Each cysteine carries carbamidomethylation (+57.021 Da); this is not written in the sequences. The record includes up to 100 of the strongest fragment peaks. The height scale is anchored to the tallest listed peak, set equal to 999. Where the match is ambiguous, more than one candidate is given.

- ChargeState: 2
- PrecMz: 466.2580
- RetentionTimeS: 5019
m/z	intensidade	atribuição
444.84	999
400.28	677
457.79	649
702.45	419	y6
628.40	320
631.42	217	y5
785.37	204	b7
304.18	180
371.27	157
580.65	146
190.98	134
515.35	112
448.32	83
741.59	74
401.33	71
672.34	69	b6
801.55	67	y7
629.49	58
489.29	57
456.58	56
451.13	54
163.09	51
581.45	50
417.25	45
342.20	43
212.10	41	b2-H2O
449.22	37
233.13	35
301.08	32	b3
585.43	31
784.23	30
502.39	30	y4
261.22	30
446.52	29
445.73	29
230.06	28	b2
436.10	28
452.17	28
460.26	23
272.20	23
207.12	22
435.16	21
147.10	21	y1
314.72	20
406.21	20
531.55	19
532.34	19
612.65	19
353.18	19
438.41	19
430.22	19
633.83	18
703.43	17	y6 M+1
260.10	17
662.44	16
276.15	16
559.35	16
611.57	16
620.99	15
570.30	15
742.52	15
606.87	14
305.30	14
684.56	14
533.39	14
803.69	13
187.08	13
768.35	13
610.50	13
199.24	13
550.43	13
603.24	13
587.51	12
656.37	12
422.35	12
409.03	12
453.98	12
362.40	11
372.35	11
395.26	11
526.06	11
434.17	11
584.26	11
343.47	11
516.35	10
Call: [+43.0058]-SVAEEIIK, 0.85; alternatively another sequence or form, 0.15
PTMs: carbamylation on the N-terminus; Calculated mass: 930.5022 Da; Error: -0.8 ppm; Matched intensity: 19%; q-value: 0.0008; Taxon: Bacillus subtilis; Order taken from the database: E5-I6

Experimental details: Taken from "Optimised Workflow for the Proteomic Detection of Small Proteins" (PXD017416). The material is from Bacillus subtilis subsp. subtilis str. 168. Sample details: strain: 168 trp+; material: cells; extract: Lys-C digest; method: LTQ Orbitrap Elite, CID. These are CID spectra. Expect fragment mass errors of up to 0.5 m/z.